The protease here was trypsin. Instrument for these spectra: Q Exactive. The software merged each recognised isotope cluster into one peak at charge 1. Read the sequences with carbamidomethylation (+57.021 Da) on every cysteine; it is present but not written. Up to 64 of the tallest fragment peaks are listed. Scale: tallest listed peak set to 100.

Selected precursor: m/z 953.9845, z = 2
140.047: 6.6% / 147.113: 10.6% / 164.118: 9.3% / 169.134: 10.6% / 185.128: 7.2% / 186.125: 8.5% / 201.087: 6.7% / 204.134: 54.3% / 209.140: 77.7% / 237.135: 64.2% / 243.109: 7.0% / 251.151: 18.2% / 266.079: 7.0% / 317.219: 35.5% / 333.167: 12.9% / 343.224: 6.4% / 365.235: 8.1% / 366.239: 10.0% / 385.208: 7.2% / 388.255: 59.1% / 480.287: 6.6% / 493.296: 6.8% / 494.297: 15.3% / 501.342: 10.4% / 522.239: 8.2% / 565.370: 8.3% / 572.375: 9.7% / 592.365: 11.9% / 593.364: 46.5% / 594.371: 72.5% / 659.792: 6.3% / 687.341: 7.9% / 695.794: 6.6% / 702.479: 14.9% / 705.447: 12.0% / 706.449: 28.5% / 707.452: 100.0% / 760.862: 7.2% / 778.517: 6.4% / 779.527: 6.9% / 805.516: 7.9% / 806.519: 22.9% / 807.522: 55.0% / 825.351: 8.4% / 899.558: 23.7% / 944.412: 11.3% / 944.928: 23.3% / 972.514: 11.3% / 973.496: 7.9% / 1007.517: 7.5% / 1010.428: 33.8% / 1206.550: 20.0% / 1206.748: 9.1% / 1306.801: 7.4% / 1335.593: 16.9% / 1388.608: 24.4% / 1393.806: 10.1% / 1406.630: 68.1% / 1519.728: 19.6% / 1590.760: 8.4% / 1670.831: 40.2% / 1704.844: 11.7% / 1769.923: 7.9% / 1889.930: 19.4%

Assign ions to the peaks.
* 147.113 = y1
* 185.128 = internal-AI
* 186.125 = y2-H2O
* 201.087 = internal-EA
* 204.134 = y2
* 209.140 = a2
* 237.135 = b2
* 317.219 = y3
* 333.167 = b3-H2O
* 385.208 = internal-EAIA
* 388.255 = y4
* 501.342 = y5
* 522.239 = b5
* 572.375 = y6
* 659.792 = b13-NH3^2
* 825.351 = b8
* 1010.428 = b10
* 1206.550 = b12
* 1335.593 = b13
* 1388.608 = b14-H2O
* 1406.630 = b14
* 1519.728 = b15
* 1590.760 = b16
* 1670.831 = y17
* 1769.923 = y18

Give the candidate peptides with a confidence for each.
HVNGNSSEQGPVEAIAIGK
How sure: firm

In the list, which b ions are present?
b2, b5, b8, b10, b12, b13, b14, b15 and b16.

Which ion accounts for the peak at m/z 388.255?
The annotation at m/z 388.255 is y4, which stands for the last 4 residues (AIGK), charge 1+.

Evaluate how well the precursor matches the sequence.
The calculated value is m/z 953.9845, and the resulting error is 0.0 ppm.

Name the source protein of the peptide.
Ammonium transporter (NEMVEDRAFT_v1g158535, A7RH04), residues 461 to 479.